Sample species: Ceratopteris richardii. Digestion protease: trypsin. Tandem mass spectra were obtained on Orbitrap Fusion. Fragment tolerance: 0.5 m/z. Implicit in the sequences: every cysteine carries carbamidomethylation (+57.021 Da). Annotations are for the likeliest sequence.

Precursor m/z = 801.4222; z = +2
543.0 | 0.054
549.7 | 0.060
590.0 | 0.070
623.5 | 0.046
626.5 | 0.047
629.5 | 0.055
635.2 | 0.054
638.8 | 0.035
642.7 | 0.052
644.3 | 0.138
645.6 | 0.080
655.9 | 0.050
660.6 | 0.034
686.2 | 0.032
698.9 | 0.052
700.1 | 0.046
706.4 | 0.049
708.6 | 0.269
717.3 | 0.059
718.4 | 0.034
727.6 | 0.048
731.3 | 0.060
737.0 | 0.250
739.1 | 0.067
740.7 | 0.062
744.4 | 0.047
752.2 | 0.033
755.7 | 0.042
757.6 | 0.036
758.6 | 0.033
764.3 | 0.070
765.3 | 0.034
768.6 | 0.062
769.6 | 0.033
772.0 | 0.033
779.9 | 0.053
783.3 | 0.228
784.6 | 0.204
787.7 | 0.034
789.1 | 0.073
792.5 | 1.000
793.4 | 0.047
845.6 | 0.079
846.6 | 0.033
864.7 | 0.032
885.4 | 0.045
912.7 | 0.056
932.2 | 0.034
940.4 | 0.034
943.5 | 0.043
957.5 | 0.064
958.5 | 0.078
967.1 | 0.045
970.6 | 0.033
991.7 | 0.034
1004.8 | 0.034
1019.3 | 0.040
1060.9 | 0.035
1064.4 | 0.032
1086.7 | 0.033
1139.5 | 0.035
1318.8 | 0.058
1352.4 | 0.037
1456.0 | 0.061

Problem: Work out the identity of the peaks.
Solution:
b6 629.5
y13++ 708.6
y14++ 737.0
b7 757.6
precursor-H2O++ 792.5
y8 845.6
y8 M+1 846.6
y12 1318.8

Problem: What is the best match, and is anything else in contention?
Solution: EGPPTFQKPAMTVAK
Conf.: 99%
Other contenders: -

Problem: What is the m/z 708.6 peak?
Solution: The m/z 708.6 peak is y13++, meaning the last 13 residues (PPTFQKPAMTVAK), charge 2+.